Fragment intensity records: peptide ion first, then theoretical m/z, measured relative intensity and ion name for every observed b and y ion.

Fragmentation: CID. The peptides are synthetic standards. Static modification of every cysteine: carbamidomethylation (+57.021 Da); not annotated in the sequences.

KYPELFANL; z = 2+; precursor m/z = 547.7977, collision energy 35
246.145	31	y2
292.166	32	b2
316.176	1	b5^2
317.182	28	y3
389.218	5	b3
389.710	5	b6^2
425.229	10	b7^2
464.250	61	y4
482.250	100	b8^2
518.261	21	b4
577.334	17	y5
631.345	71	b5
706.377	4	y6
778.413	78	b6
803.430	62	y7
849.451	66	b7
963.493	39	b8
966.493	2	y8

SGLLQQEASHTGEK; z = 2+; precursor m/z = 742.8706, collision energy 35
258.145	36	b3
276.155	1	y2
333.177	12	y3
365.180	2	y7^2
371.229	16	b4
429.701	1	y8^2
434.225	36	y4
499.287	27	b5
526.262	3	b10^2
557.760	6	y10^2
571.283	39	y5
576.786	1	b11^2
614.302	75	y11^2
627.346	17	b6
658.315	68	y6
669.818	10	b13^2
670.844	24	y12^2
699.355	14	y13^2
729.353	80	y7
756.389	10	b7
827.426	18	b8
858.395	77	y8
914.458	11	b9
986.454	100	y9
1051.517	26	b10
1114.512	52	y10
1152.564	24	b11
1209.586	12	b12
1227.596	19	y11
1338.628	28	b13

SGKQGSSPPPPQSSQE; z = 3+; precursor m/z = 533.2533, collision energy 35
201.111	1	b4^2
273.138	1	b6^2
273.156	1	b3
276.119	6	y2
316.654	6	b7^2
363.151	2	y3
365.180	5	b8^2
401.214	2	b4
413.706	19	b9^2
450.183	4	y4
458.236	3	b5
462.233	6	b10^2
545.268	2	b6
574.788	13	b12^2
578.242	1	y5
618.304	11	b13^2
632.300	10	b7
661.820	25	b14^2
675.294	5	y6
725.850	100	b15^2
729.353	2	b8
772.347	7	y7
826.405	1	b9
869.400	3	y8
923.458	1	b10
966.453	3	y9
1020.511	1	b11
1053.485	1	y10
1148.569	1	b12
1322.634	1	b14

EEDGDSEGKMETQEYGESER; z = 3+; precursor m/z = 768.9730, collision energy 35
259.092	3	b2
260.622	1	y4^2
289.132	1	y5^2
304.162	2	y2
370.664	10	y6^2
374.119	2	b3
391.194	18	y3
435.185	3	y7^2
474.183	1	b9^2
499.215	9	y8^2
520.236	15	y4
539.703	3	b10^2
546.168	5	b5
549.739	18	y9^2
577.258	95	y5
604.225	4	b11^2
614.260	3	y10^2
633.200	3	b6
654.748	6	b12^2
679.780	10	y11^2
718.778	10	b13^2
740.321	100	y6
743.828	3	y12^2
762.242	1	b7
783.299	10	b14^2
819.264	3	b8
836.860	19	y14^2
864.831	13	b15^2
869.364	50	y7
880.376	41	y15^2
893.341	3	b16^2
937.889	8	y16^2
947.359	3	b9
957.863	6	b17^2
966.400	17	y17^2
997.422	18	y8
1001.379	1	b18^2
1065.900	4	b19^2
1078.399	2	b10
1088.435	1	y19^2
1098.470	13	y9
1207.442	5	b11
1227.512	2	y10
1308.490	4	b12
1358.553	2	y11
1436.548	1	b13
1543.669	1	y13

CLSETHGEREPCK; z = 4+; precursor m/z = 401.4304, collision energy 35
147.113	1	y1
154.075	1	y2^2
202.602	1	y3^2
230.451	1	y5^3
273.466	1	y6^3
274.122	5	b2
292.473	1	y7^3
307.143	1	y2
338.159	6	y8^3
345.174	2	y5^2
357.494	1	b9^3
361.154	1	b3
364.655	2	b6^2
371.842	53	y9^3
393.166	31	b7^2
404.196	1	y3
414.856	1	y10^3
432.859	1	b11^3
438.206	30	y7^2
443.867	100	y11^3
457.687	1	b8^2
481.561	12	y12^3
486.203	5	b12^3
490.197	3	b4
506.735	7	y8^2
533.239	1	y4
535.738	1	b9^2
557.259	12	y9^2
591.244	1	b5
600.259	1	b10^2
621.780	2	y10^2
648.786	1	b11^2
665.296	3	y11^2
689.340	1	y5
721.838	1	y12^2
818.383	1	y6
875.404	1	y7

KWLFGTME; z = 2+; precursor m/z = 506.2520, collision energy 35
148.060	12	y1
279.101	31	y2
288.171	1	b4^2
315.182	8	b2
316.681	1	b5^2
367.205	1	b6^2
380.149	6	y3
428.266	66	b3
432.725	5	b7^2
437.170	43	y4
575.334	67	b4
584.238	81	y5
632.355	10	b5
697.323	15	y6
733.403	49	b6
864.444	100	b7
883.402	1	y7

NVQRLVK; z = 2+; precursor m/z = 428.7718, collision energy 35
147.113	21	y1
214.119	12	b2
246.181	8	y2
249.643	5	b4^2
258.187	1	y4^2
306.185	9	b5^2
322.216	7	y5^2
342.177	18	b3
355.719	4	b6^2
359.265	5	y3
371.750	31	y6^2
498.278	15	b4
515.366	17	y4
611.362	33	b5
643.425	73	y5
710.431	100	b6
742.493	2	y6

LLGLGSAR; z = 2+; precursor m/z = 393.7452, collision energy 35
175.119	2	y1
227.175	38	b2
246.156	1	y2
252.150	1	y5^2
280.661	1	y6^2
284.197	12	b3
333.188	3	y3
337.203	3	y7^2
390.210	5	y4
454.302	1	b5
503.294	4	y5
541.334	1	b6
560.315	100	y6
612.372	1	b7
673.399	4	y7

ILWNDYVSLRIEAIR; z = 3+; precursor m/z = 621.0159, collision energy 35
175.119	1	y1
227.175	3	b2
288.203	1	y2
301.187	1	y5^2
359.240	1	y3
379.238	1	y6^2
413.255	1	b3
435.780	1	y7^2
479.296	4	y8^2
488.283	1	y4
527.298	1	b4
528.830	2	y9^2
601.367	1	y5
610.362	5	y10^2
630.840	1	b10^2
642.325	1	b5
667.875	4	y11^2
687.382	1	b11^2
724.896	15	y12^2
751.904	1	b12^2
787.422	1	b13^2
805.388	1	b6
817.936	100	y13^2
843.964	1	b14^2
870.552	1	y7
874.478	9	y14^2
904.456	1	b7
957.584	1	y8
991.488	1	b8
1104.572	1	b9
1260.674	1	b10

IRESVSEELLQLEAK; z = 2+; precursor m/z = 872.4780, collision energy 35
270.192	3	b2
347.193	10	y3
399.235	5	b3
401.209	1	b7^2
460.277	25	y4
465.730	8	b8^2
472.277	2	y8^2
486.267	6	b4
522.272	13	b9^2
536.798	2	y9^2
578.814	6	b10^2
580.314	2	y10^2
585.336	16	b5
588.335	18	y5
642.843	14	b11^2
672.367	10	b6
673.364	3	y12^2
699.385	11	b12^2
701.419	27	y6
737.885	1	y13^2
763.907	4	b13^2
799.425	8	b14^2
801.410	32	b7
814.503	25	y7
815.936	12	y14^2
930.453	72	b8
943.546	18	y8
1043.537	84	b9
1072.589	6	y9
1156.621	100	b10
1159.620	24	y10
1258.689	6	y11
1284.679	87	b11
1345.721	8	y12
1397.763	46	b12
1474.764	12	y13
1526.806	92	b13
1597.843	36	b14

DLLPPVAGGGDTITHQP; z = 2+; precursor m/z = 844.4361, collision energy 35
244.129	1	y2
342.202	1	b3
381.188	1	y3
439.255	1	b4
463.222	1	y9^2
482.236	1	y4
527.252	1	y11^2
536.308	1	b5
576.786	1	y12^2
595.320	1	y5
625.312	1	y13^2
635.376	1	b6
673.839	100	y14^2
696.367	1	y6
706.413	3	b7
722.875	1	b15^2
730.381	6	y15^2
763.435	1	b8
786.904	5	b16^2
786.923	5	y16^2
811.394	1	y7
820.456	1	b9
868.416	1	y8
877.478	1	b10
925.437	1	y9
982.459	5	y10
992.505	1	b11
1053.496	4	y11
1093.552	1	b12
1152.564	1	y12
1206.636	1	b13
1249.617	1	y13
1307.684	1	b14
1346.670	5	y14
1444.743	1	b15
1459.754	1	y15
1572.802	1	b16
1572.838	1	y16

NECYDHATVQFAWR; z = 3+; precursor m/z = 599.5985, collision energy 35
175.119	2	y1
181.103	1	y2^2
244.093	12	b2
290.156	2	y4^2
354.185	6	y5^2
361.198	7	y2
403.719	10	y6^2
404.123	10	b3
410.140	3	b6^2
432.235	17	y3
445.659	4	b7^2
454.243	1	y7^2
489.761	1	y8^2
496.182	9	b8^2
545.717	9	b9^2
558.291	3	y9^2
567.187	3	b4
579.304	33	y4
609.746	7	b10^2
615.804	4	y10^2
682.214	1	b5
683.280	10	b11^2
697.336	17	y11^2
707.362	30	y5
718.799	7	b12^2
777.351	100	y12^2
806.431	8	y6
811.838	2	b13^2
819.273	1	b6
841.873	3	y13^2
890.310	2	b7
907.478	3	y7
978.516	1	y8
991.357	5	b8
1090.426	6	b9
1115.574	1	y9
1218.484	1	b10

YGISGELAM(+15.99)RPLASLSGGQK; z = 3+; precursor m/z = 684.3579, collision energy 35
221.092	2	b2
275.171	1	y2
295.169	1	y6^2
332.193	1	y3
334.176	2	b3
374.203	1	y8^2
389.214	1	y4
421.208	2	b4
430.745	1	y9^2
476.246	2	y5
478.230	1	b5
479.272	1	y10^2
547.769	4	b10^2
557.322	5	y11^2
589.330	3	y6
596.295	1	b11^2
607.272	3	b6
630.840	6	y12^2
652.837	2	b12^2
666.359	24	y13^2
676.362	2	y7
720.356	2	b7
722.901	18	y14^2
731.872	1	b14^2
747.400	3	y8
787.422	9	y15^2
788.414	2	b15^2
791.393	2	b8
815.933	43	y16^2
831.930	1	b16^2
859.449	100	y17^2
860.440	17	b17^2
860.484	17	y9
888.951	1	b18^2
915.991	11	y18^2
938.429	1	b9
944.501	13	y19^2
952.980	1	b19^2
957.536	3	y10
1094.530	1	b10
1113.637	1	y11
1191.583	1	b11
1260.673	1	y12
1331.710	1	y13
1375.704	1	b13
1444.794	1	y14
1573.837	1	y15
1575.820	1	b15
1776.895	1	b18

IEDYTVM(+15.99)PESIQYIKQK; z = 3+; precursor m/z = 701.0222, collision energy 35
243.134	5	b2
275.171	1	y2
340.211	1	y5^2
358.161	4	b3
403.266	1	y3
404.240	1	y6^2
460.782	1	y7^2
504.298	1	y8^2
516.350	1	y4
521.224	2	b4
622.272	1	b5
679.414	4	y5
690.863	7	y11^2
721.340	1	b6
740.397	11	y12^2
790.921	20	y13^2
807.472	1	y6
868.376	1	b7
913.948	1	b15^2
929.966	100	y15^2
965.428	1	b8
1007.588	1	y8
1094.471	1	b9
1136.631	1	y9
1181.503	1	b10
1233.684	1	y10
1380.719	1	y11
1422.646	1	b12
1585.709	1	b13